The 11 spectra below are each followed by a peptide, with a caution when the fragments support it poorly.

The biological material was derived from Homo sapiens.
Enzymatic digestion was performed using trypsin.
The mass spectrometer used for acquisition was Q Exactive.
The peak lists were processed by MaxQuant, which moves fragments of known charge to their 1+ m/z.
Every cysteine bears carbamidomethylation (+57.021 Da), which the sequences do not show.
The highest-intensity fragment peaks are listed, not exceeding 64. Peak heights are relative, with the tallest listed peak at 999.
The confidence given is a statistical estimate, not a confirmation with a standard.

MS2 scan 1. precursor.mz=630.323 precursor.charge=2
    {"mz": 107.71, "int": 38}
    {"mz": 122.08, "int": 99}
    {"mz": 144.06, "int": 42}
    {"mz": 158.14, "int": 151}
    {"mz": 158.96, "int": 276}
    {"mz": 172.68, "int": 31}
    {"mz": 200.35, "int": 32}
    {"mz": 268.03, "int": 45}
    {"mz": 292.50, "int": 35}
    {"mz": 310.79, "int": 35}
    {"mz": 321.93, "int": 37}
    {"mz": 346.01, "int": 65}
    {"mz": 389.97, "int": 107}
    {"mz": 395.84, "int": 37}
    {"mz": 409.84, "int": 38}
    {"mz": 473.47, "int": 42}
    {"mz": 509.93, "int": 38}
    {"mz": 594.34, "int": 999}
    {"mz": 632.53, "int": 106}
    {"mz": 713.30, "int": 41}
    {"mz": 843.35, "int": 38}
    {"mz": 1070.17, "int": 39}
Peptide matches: unassigned

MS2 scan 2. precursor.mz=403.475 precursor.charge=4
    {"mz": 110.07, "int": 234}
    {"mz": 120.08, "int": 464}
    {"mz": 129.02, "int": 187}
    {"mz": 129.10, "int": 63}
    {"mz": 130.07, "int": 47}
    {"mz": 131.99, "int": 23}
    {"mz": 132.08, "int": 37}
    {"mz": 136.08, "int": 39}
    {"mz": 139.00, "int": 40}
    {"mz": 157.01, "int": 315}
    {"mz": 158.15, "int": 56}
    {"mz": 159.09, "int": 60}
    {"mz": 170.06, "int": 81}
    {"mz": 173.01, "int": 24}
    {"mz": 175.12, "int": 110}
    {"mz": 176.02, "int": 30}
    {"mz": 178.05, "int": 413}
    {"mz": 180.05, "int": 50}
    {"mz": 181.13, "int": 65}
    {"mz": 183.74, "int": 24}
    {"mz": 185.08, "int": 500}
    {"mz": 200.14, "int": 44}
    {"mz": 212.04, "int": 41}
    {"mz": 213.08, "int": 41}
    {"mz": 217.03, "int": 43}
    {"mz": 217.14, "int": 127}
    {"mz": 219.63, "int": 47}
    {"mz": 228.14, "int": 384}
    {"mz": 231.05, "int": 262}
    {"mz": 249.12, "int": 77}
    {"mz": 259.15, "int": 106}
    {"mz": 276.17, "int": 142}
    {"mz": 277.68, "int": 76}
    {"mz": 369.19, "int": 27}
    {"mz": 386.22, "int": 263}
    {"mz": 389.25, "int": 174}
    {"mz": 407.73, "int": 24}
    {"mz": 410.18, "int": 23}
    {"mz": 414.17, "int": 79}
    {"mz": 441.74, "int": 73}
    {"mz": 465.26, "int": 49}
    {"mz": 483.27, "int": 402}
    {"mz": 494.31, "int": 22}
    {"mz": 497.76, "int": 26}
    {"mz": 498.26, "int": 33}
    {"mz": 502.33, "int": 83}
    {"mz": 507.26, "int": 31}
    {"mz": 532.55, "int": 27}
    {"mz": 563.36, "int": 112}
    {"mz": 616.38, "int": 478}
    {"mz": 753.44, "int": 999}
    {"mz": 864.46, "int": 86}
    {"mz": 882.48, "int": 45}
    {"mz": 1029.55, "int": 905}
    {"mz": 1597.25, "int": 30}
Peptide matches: {"YHLVQQLFPGPGVR": "60%"}
Ion assignments:
    {"mz": 110.07, "int": 234} [Imm-H]
    {"mz": 120.08, "int": 464} [Imm-F]
    {"mz": 129.02, "int": 187} [unknown]
    {"mz": 129.10, "int": 63} [unknown]
    {"mz": 130.07, "int": 47} [unknown]
    {"mz": 131.99, "int": 23} [unknown]
    {"mz": 132.08, "int": 37} [unknown]
    {"mz": 136.08, "int": 39} [Imm-Y]
    {"mz": 139.00, "int": 40} [unknown]
    {"mz": 157.01, "int": 315} [unknown]
    {"mz": 158.15, "int": 56} [unknown]
    {"mz": 159.09, "int": 60} [unknown]
    {"mz": 170.06, "int": 81} [unknown]
    {"mz": 173.01, "int": 24} [unknown]
    {"mz": 175.12, "int": 110} [y1]
    {"mz": 176.02, "int": 30} [unknown]
    {"mz": 178.05, "int": 413} [unknown]
    {"mz": 180.05, "int": 50} [unknown]
    {"mz": 181.13, "int": 65} [unknown]
    {"mz": 183.74, "int": 24} [unknown]
    {"mz": 185.08, "int": 500} [unknown]
    {"mz": 200.14, "int": 44} [unknown]
    {"mz": 212.04, "int": 41} [unknown]
    {"mz": 213.08, "int": 41} [unknown]
    {"mz": 217.03, "int": 43} [unknown]
    {"mz": 217.14, "int": 127} [unknown]
    {"mz": 219.63, "int": 47} [unknown]
    {"mz": 228.14, "int": 384} [unknown]
    {"mz": 231.05, "int": 262} [unknown]
    {"mz": 249.12, "int": 77} [unknown]
    {"mz": 259.15, "int": 106} [unknown]
    {"mz": 276.17, "int": 142} [unknown]
    {"mz": 277.68, "int": 76} [unknown]
    {"mz": 369.19, "int": 27} [unknown]
    {"mz": 386.22, "int": 263} [a3]
    {"mz": 389.25, "int": 174} [unknown]
    {"mz": 407.73, "int": 24} [unknown]
    {"mz": 410.18, "int": 23} [unknown]
    {"mz": 414.17, "int": 79} [unknown]
    {"mz": 441.74, "int": 73} [b7++]
    {"mz": 465.26, "int": 49} [unknown]
    {"mz": 483.27, "int": 402} [y13+++]
    {"mz": 494.31, "int": 22} [unknown]
    {"mz": 497.76, "int": 26} [unknown]
    {"mz": 498.26, "int": 33} [unknown]
    {"mz": 502.33, "int": 83} [unknown]
    {"mz": 507.26, "int": 31} [unknown]
    {"mz": 532.55, "int": 27} [unknown]
    {"mz": 563.36, "int": 112} [unknown]
    {"mz": 616.38, "int": 478} [unknown]
    {"mz": 753.44, "int": 999} [unknown]
    {"mz": 864.46, "int": 86} [b7-H2O]
    {"mz": 882.48, "int": 45} [b7]
    {"mz": 1029.55, "int": 905} [b8]
    {"mz": 1597.25, "int": 30} [unknown]

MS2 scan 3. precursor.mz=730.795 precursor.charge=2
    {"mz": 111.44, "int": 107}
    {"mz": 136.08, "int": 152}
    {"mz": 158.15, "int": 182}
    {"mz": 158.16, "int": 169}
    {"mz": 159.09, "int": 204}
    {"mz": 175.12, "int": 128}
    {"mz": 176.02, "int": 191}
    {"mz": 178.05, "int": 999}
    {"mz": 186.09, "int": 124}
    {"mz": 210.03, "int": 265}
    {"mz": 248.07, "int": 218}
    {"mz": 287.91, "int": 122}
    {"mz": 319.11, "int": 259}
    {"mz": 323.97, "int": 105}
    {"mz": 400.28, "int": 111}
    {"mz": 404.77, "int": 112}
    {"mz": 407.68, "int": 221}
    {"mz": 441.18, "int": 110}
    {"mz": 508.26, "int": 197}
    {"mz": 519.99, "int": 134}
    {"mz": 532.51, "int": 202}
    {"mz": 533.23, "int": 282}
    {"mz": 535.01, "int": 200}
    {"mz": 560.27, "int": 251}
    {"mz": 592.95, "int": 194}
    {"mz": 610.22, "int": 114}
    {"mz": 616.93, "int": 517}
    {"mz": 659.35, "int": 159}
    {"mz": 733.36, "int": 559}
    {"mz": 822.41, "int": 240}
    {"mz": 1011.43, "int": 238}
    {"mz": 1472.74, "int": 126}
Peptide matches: {"SCAMM(+15.99)MGCVIER": "45%", "SCAMMM(+15.99)GCVIER": "40%"}
These differ only in where the modification sits.
Protein's organism: Homo sapiens
Ion assignments, assuming the first:
    {"mz": 111.44, "int": 107} [unknown]
    {"mz": 136.08, "int": 152} [unknown]
    {"mz": 158.15, "int": 182} [unknown]
    {"mz": 158.16, "int": 169} [unknown]
    {"mz": 159.09, "int": 204} [unknown]
    {"mz": 175.12, "int": 128} [y1]
    {"mz": 176.02, "int": 191} [unknown]
    {"mz": 178.05, "int": 999} [unknown]
    {"mz": 186.09, "int": 124} [unknown]
    {"mz": 210.03, "int": 265} [unknown]
    {"mz": 248.07, "int": 218} [b2]
    {"mz": 287.91, "int": 122} [unknown]
    {"mz": 319.11, "int": 259} [b3]
    {"mz": 323.97, "int": 105} [unknown]
    {"mz": 400.28, "int": 111} [unknown]
    {"mz": 404.77, "int": 112} [unknown]
    {"mz": 407.68, "int": 221} [unknown]
    {"mz": 441.18, "int": 110} [unknown]
    {"mz": 508.26, "int": 197} [unknown]
    {"mz": 519.99, "int": 134} [unknown]
    {"mz": 532.51, "int": 202} [unknown]
    {"mz": 533.23, "int": 282} [unknown]
    {"mz": 535.01, "int": 200} [unknown]
    {"mz": 560.27, "int": 251} [unknown]
    {"mz": 592.95, "int": 194} [unknown]
    {"mz": 610.22, "int": 114} [unknown]
    {"mz": 616.93, "int": 517} [unknown]
    {"mz": 659.35, "int": 159} [unknown]
    {"mz": 733.36, "int": 559} [y6]
    {"mz": 822.41, "int": 240} [unknown]
    {"mz": 1011.43, "int": 238} [y8]
    {"mz": 1472.74, "int": 126} [unknown]

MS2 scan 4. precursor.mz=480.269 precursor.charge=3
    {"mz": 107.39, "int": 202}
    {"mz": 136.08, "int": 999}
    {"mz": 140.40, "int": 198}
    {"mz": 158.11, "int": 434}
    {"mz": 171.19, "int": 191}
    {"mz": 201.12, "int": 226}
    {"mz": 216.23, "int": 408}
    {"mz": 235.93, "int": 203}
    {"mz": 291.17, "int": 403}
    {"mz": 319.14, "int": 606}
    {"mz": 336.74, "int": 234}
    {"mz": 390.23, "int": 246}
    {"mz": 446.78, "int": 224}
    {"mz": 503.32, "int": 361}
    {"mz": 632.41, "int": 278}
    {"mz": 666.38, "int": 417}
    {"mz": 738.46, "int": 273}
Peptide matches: {"FGNLIEVYLVSGK": "90%"}
Bonds covered: 5 of 12
Protein's organism: Homo sapiens
Residues the ladder does not order: F1-N3, L4-V7, S11-K13
Ion assignments:
    {"mz": 107.39, "int": 202} [unknown]
    {"mz": 136.08, "int": 999} [Imm-Y]
    {"mz": 140.40, "int": 198} [unknown]
    {"mz": 158.11, "int": 434} [unknown]
    {"mz": 171.19, "int": 191} [unknown]
    {"mz": 201.12, "int": 226} [unknown]
    {"mz": 216.23, "int": 408} [unknown]
    {"mz": 235.93, "int": 203} [unknown]
    {"mz": 291.17, "int": 403} [y3]
    {"mz": 319.14, "int": 606} [b3]
    {"mz": 336.74, "int": 234} [unknown]
    {"mz": 390.23, "int": 246} [y4]
    {"mz": 446.78, "int": 224} [unknown]
    {"mz": 503.32, "int": 361} [y5]
    {"mz": 632.41, "int": 278} [unknown]
    {"mz": 666.38, "int": 417} [y6]
    {"mz": 738.46, "int": 273} [unknown]

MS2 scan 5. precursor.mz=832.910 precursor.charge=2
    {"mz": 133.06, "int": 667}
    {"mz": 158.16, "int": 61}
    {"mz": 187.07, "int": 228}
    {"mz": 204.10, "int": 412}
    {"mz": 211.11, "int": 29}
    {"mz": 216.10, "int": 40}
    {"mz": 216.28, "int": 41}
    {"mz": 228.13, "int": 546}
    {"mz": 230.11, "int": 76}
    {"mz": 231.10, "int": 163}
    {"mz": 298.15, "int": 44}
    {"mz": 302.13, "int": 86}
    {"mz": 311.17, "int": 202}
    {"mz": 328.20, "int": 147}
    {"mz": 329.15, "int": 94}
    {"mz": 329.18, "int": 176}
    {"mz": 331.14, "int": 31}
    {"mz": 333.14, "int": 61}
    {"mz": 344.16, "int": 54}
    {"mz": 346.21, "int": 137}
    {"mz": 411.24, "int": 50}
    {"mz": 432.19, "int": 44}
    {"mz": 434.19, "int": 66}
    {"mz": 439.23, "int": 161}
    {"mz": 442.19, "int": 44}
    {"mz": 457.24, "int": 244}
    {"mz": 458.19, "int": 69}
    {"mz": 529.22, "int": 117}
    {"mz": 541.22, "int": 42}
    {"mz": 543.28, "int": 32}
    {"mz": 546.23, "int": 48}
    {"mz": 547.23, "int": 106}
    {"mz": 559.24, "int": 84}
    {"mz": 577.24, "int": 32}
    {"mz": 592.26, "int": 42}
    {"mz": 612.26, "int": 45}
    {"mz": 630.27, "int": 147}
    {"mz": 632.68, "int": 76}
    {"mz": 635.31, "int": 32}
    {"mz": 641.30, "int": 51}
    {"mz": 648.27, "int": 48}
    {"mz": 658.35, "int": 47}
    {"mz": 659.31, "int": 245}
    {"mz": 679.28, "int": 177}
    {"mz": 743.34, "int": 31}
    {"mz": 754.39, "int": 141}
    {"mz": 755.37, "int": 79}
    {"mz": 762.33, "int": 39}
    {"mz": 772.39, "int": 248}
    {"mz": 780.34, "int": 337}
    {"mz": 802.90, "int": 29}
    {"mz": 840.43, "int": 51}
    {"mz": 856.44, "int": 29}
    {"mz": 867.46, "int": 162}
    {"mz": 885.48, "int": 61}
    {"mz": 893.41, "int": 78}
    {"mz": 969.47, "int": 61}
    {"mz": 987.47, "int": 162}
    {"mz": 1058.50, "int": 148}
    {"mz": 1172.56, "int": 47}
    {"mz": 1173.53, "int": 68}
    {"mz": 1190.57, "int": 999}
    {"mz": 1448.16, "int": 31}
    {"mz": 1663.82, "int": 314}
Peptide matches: not identified

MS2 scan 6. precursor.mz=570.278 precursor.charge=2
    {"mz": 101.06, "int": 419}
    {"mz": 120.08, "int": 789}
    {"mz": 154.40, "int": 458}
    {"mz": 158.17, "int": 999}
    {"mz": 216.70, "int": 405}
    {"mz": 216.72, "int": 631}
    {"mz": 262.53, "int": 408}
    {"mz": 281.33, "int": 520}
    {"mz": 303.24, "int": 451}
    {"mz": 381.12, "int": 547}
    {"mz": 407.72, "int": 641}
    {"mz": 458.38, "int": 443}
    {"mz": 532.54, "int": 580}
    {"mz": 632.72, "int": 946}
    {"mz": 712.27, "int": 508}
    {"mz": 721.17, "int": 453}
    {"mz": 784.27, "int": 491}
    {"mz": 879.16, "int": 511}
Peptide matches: {"QAASGHCRPR": "50%"}
Ion assignments:
    {"mz": 101.06, "int": 419} [unknown]
    {"mz": 120.08, "int": 789} [unknown]
    {"mz": 154.40, "int": 458} [unknown]
    {"mz": 158.17, "int": 999} [unknown]
    {"mz": 216.70, "int": 405} [unknown]
    {"mz": 216.72, "int": 631} [unknown]
    {"mz": 262.53, "int": 408} [unknown]
    {"mz": 281.33, "int": 520} [unknown]
    {"mz": 303.24, "int": 451} [unknown]
    {"mz": 381.12, "int": 547} [unknown]
    {"mz": 407.72, "int": 641} [unknown]
    {"mz": 458.38, "int": 443} [unknown]
    {"mz": 532.54, "int": 580} [unknown]
    {"mz": 632.72, "int": 946} [unknown]
    {"mz": 712.27, "int": 508} [b7]
    {"mz": 721.17, "int": 453} [unknown]
    {"mz": 784.27, "int": 491} [unknown]
    {"mz": 879.16, "int": 511} [unknown]

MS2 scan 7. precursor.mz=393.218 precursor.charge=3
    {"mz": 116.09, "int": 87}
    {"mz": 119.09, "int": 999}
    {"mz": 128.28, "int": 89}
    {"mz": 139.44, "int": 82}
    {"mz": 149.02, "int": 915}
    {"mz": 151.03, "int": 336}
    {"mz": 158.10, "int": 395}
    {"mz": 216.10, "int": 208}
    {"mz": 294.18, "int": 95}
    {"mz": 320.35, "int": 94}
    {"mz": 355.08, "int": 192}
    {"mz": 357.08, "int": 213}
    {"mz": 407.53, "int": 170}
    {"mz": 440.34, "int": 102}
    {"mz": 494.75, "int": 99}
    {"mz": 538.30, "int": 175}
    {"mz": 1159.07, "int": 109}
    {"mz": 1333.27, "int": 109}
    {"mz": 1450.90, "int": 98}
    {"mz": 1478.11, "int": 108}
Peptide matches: unassigned

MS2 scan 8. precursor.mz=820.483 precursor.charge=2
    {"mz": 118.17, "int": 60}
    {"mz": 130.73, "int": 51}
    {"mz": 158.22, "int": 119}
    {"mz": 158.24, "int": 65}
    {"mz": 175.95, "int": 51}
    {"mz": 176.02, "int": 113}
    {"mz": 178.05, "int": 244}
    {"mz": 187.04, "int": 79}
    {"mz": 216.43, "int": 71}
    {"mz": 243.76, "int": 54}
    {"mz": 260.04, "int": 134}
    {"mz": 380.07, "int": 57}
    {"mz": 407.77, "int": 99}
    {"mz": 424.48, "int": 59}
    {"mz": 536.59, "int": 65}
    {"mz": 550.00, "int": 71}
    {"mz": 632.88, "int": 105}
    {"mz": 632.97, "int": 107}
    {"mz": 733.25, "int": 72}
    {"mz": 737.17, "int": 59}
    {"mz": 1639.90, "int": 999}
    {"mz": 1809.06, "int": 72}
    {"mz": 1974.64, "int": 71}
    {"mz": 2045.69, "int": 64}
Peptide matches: unknown

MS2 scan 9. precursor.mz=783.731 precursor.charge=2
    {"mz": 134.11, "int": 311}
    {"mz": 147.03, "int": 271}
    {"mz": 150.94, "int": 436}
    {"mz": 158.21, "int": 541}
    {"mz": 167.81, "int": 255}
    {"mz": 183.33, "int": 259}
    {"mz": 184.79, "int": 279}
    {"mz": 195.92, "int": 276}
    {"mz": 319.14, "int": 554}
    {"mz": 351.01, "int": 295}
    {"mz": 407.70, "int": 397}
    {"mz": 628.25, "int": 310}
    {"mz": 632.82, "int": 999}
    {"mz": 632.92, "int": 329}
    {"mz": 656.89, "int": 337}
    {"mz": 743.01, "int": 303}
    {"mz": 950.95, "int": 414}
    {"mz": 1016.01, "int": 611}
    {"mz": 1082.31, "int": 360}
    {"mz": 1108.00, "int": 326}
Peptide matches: not identified

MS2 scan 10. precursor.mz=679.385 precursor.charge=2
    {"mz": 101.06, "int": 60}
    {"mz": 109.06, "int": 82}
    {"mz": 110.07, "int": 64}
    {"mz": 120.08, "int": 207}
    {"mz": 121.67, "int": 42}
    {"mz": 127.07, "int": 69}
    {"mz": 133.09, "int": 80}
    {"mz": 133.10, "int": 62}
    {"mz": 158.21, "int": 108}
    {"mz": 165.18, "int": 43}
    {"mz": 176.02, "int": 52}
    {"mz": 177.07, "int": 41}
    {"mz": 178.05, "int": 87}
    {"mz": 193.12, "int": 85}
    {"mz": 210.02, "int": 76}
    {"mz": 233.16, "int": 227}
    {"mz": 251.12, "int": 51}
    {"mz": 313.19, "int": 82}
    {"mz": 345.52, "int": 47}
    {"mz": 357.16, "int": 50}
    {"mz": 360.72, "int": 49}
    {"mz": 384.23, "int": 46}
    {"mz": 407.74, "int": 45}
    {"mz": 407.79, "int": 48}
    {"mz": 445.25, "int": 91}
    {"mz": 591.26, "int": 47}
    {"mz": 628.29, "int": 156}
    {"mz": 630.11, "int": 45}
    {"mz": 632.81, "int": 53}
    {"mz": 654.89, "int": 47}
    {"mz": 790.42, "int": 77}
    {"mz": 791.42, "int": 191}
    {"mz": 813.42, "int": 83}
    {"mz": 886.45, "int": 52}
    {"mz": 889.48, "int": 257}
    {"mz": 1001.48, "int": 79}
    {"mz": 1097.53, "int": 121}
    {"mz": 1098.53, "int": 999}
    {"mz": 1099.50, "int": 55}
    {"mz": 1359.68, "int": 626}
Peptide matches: unknown

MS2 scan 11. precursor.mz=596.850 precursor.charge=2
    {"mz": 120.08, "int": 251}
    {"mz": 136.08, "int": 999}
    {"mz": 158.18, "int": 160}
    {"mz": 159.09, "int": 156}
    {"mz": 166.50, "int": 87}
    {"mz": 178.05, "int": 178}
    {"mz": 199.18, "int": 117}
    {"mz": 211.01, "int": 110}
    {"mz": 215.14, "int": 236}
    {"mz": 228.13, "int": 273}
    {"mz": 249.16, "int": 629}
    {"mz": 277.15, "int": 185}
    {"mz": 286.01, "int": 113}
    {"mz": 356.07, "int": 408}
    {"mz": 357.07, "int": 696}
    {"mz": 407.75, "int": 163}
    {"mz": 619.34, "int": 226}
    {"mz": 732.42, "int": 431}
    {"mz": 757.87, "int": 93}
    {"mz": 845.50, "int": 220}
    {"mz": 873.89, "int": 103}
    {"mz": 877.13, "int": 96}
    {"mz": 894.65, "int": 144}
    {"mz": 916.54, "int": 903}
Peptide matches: {"YLALLETLTR": "90%"}
Bonds covered: 4 of 9
Protein's organism: Homo sapiens
Residues the ladder does not order: Y1-L2, E6-R10
Ion assignments:
    {"mz": 120.08, "int": 251} [unknown]
    {"mz": 136.08, "int": 999} [Imm-Y]
    {"mz": 158.18, "int": 160} [unknown]
    {"mz": 159.09, "int": 156} [unknown]
    {"mz": 166.50, "int": 87} [unknown]
    {"mz": 178.05, "int": 178} [unknown]
    {"mz": 199.18, "int": 117} [unknown]
    {"mz": 211.01, "int": 110} [unknown]
    {"mz": 215.14, "int": 236} [internal TL]
    {"mz": 228.13, "int": 273} [unknown]
    {"mz": 249.16, "int": 629} [a2]
    {"mz": 277.15, "int": 185} [b2]
    {"mz": 286.01, "int": 113} [unknown]
    {"mz": 356.07, "int": 408} [unknown]
    {"mz": 357.07, "int": 696} [unknown]
    {"mz": 407.75, "int": 163} [unknown]
    {"mz": 619.34, "int": 226} [y5]
    {"mz": 732.42, "int": 431} [y6]
    {"mz": 757.87, "int": 93} [unknown]
    {"mz": 845.50, "int": 220} [y7]
    {"mz": 873.89, "int": 103} [unknown]
    {"mz": 877.13, "int": 96} [unknown]
    {"mz": 894.65, "int": 144} [unknown]
    {"mz": 916.54, "int": 903} [y8]